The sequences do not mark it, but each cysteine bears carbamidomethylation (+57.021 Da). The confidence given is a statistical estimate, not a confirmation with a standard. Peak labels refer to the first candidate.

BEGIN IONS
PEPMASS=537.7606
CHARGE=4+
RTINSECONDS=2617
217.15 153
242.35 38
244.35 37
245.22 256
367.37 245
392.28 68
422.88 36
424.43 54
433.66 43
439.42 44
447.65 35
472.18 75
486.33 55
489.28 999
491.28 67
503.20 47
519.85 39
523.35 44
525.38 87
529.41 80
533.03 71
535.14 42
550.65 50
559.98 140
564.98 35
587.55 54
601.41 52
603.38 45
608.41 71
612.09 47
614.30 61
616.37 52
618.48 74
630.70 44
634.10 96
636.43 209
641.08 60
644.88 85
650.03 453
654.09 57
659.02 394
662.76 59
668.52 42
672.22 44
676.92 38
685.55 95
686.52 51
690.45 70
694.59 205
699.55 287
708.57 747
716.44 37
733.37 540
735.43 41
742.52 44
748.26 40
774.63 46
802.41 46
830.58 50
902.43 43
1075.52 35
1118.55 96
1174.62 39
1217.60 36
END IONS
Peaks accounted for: 392.28 [y3 +CGR], 489.28 [y4 +P], 245.22 [y4^2], 636.43 [y5 +F], 733.37 [y6 +P], 367.37 [y6^2], 242.35 [b2 +LK], 486.33 [b4 +ED], 614.30 [b5 +Q], 742.52 [b6 +K], 1118.55 [b9 +SCE], 559.98 [b9^2], 608.41 [b10^2 +P], 659.02 [b11^2 +T], 708.57 [b12^2 +V], 830.58 [b14^2 +PF], 650.03 [b11-H2O^2], 699.55 [b12-H2O^2]
Peptide matches:
* LKEDQKSCEPTVPFPCGR 99%
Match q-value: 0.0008
From protein: Coagulation factor IX-like (LOC110084966, A0A6J0UIC3)
Observed mass: 2147.013 Da

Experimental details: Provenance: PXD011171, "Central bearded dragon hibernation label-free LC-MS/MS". Organism(s): Pogona vitticeps. Cleavage enzyme: trypsin. Analysis was carried out on Orbitrap Fusion Lumos. Fragments were measured at unit resolution, so match them within 0.5 m/z.